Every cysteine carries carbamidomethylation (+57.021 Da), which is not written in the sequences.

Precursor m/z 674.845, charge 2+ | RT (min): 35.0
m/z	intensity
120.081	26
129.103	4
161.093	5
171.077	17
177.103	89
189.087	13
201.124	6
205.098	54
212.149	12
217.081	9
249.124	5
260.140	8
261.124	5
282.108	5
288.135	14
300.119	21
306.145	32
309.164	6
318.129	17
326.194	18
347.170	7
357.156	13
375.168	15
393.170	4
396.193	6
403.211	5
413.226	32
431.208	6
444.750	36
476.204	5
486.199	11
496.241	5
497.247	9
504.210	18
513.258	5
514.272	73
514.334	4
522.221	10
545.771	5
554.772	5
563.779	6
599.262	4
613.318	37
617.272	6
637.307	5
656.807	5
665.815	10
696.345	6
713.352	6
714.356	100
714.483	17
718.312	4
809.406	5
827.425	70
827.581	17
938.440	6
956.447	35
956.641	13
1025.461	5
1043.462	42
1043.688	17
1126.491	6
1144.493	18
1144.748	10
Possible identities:
- GFTSEITVTSNGK(+8.01) (confidence 99%)
Modified residues: a heavy SILAC label on K13
Intensity explained: 47%
Bonds covered: 7 of 12
Protein match: Phosphocarrier protein HPr (ptsH, P0AA06)
Taxon: Escherichia coli
Neutral mass: 1347.675 Da
Residues whose order the peaks leave open: G1-F2, S4-E5, I6-V8, G12-K13
Matched peaks: a2 = 177.103, y5 = 514.272, b2 = 205.098, b3 = 306.145, y4 = 413.226, immonium F = 120.081, int TSE-H2O = 300.119, b5-H2O = 504.210, y3 = 326.194, int TS-H2O = 171.077, int TSE = 318.129, b4-H2O = 375.168, b3-H2O = 288.135, int TS = 189.087, y2 = 212.149, b5 = 522.221, y5-NH3 = 497.247, int SE = 217.081, y3-NH3 = 309.164, int TV = 201.124, y4-NH3 = 396.193, int TSEI = 431.208, int FT = 249.124, int TS-CO = 161.093

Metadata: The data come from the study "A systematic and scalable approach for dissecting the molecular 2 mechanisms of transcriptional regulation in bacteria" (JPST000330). Taxonomy: Escherichia coli. The study combines massively parallel reporter assays, DNA affinity chromatography with SILAC mass spectrometry, and information-theoretic modelling to dissect bacterial promoters in Escherichia coli. Promoter DNA regions, such as those of dgoR and purT, are used as baits to identify the transcription factors that bind them, with scrambled DNA as a control. Peptides were produced with trypsin as the protease. Which instrument and fragmentation? LTQ Orbitrap Elite and HCD.